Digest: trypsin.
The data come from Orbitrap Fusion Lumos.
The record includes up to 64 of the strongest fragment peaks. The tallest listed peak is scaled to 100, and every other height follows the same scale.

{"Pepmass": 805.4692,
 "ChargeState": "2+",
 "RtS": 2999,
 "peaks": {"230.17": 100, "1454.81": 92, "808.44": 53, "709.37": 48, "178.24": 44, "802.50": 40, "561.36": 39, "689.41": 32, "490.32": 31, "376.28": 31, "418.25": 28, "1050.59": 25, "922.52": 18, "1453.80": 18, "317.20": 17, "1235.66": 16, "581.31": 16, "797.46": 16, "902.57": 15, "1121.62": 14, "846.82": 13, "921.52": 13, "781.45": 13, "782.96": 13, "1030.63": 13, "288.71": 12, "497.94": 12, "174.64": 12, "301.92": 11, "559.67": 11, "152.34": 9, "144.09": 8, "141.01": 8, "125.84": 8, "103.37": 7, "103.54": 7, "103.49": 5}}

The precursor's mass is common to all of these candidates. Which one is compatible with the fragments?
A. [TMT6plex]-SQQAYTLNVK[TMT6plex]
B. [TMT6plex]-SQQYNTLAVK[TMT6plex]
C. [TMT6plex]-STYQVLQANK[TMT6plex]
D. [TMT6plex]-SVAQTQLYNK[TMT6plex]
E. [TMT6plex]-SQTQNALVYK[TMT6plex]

Answer C: [TMT6plex]-STYQVLQANK[TMT6plex]. Matches among the b and y ions: 2 for A, 2 for B, 11 for C, 3 for D and 2 for E.

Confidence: confident, 99%
Peak identities: 230.17 intact tag | 317.20 b1 | 376.28 y1 | 418.25 b2 | 490.32 y2 | 561.36 y3 | 581.31 b3 | 689.41 y4 | 709.37 b4 | 802.50 y5 | 808.44 b5 | 921.52 b6